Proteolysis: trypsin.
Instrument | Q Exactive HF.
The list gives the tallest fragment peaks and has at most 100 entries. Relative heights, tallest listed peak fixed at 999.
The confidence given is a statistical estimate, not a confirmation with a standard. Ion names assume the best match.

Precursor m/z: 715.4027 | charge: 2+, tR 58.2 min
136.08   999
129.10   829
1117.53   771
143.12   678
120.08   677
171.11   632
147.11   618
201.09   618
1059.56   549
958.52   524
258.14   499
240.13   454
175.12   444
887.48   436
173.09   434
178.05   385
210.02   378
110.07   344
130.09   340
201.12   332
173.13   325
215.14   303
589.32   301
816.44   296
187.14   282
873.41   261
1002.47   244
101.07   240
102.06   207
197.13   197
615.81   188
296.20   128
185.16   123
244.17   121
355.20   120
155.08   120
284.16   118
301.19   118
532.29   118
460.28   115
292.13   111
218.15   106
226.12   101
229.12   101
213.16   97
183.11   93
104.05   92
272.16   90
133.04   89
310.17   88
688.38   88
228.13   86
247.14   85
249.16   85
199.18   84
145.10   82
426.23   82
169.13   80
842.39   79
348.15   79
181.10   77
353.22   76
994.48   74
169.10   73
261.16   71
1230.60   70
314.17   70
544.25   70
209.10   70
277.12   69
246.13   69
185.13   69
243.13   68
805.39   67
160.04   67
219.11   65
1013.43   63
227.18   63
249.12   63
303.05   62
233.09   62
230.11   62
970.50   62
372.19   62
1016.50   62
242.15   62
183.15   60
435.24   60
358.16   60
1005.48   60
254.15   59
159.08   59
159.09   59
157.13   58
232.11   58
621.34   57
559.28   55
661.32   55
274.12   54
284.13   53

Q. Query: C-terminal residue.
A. K, lysine.

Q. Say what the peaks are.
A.
y1 +K: 147.11
y2 +A: 218.15
y4 +EI: 460.28
y5 +E: 589.32
y6 +V: 688.38
y7 +Q: 816.44
y8 +A: 887.48
y9 +A: 958.52
y10 +T: 1059.56
b2 +VA: 171.11
b3 +S: 258.14
y1-H2O: 129.10
y1-NH3: 130.09
y2-NH3: 201.12
y8-H2O++: 435.24
y12-H2O++: 621.34
b3-H2O: 240.13
b4-H2O: 353.22
a2: 143.12
internal ASL-H2O: 254.15
internal ASL: 272.16
internal EIA: 314.17
internal VEE: 358.16
internal TAAQ: 372.19
immonium Q: 101.07
immonium E: 102.06

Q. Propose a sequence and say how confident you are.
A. VASLTAAQVEEIAK (0.90)

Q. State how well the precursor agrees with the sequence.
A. By calculation the m/z is 715.3985, which means an error of +5.9 ppm.

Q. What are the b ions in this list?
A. b2 and b3.

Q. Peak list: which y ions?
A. y1, y2, y4, y5, y6, y7, y8, y9 and y10.

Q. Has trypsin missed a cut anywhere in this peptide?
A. Zero.